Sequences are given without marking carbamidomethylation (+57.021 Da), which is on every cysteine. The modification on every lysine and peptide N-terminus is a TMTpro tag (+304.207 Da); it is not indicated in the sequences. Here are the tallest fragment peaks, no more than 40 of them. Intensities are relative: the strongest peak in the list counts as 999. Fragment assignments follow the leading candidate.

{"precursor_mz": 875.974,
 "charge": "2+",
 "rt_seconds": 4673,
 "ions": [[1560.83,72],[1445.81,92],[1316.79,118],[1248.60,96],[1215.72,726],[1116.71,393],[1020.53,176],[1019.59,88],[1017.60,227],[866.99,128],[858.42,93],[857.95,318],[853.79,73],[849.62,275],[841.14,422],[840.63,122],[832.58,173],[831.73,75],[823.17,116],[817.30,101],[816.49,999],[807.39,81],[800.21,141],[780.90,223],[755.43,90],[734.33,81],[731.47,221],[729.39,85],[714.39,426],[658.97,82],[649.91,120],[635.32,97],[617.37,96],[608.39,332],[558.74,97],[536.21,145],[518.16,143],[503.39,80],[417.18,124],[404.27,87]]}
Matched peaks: 404.27 b1 | 417.18 y4-H2O | 503.39 b2 | 518.16 y5-H2O | 536.21 y5 | 617.37 y6-H2O | 635.32 y6 | 731.47 b4 | 734.33 y7 | 832.58 b5 | 866.99 precursor-H2O^2+ | 1017.60 b7 | 1020.53 y10 | 1116.71 b8 | 1215.72 b9 | 1248.60 y12 | 1316.79 b10 | 1445.81 b11 | 1560.83 b12
Leading candidate: VVDITGQVVTEDAT
Probability: 99%
PTMs: only the fixed ones
Backbone bonds with an ion: 10 of 13
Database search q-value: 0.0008
Protein: Uncharacterized protein (KY5_6405c, A0A291QIZ3)
Precursor neutral mass: 1749.933 Da
Cleavage: one end was not made by the enzyme

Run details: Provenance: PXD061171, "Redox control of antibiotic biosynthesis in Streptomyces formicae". Sample organism: Streptomyces formicae. Experimental condition: material: whole-cell biomass; medium: SFM agar; time: 5 days growth. Peptides were produced with trypsin as the protease. Fragmentation by CID; spectra measured on Orbitrap Eclipse. Fragment tolerance: 0.5 m/z.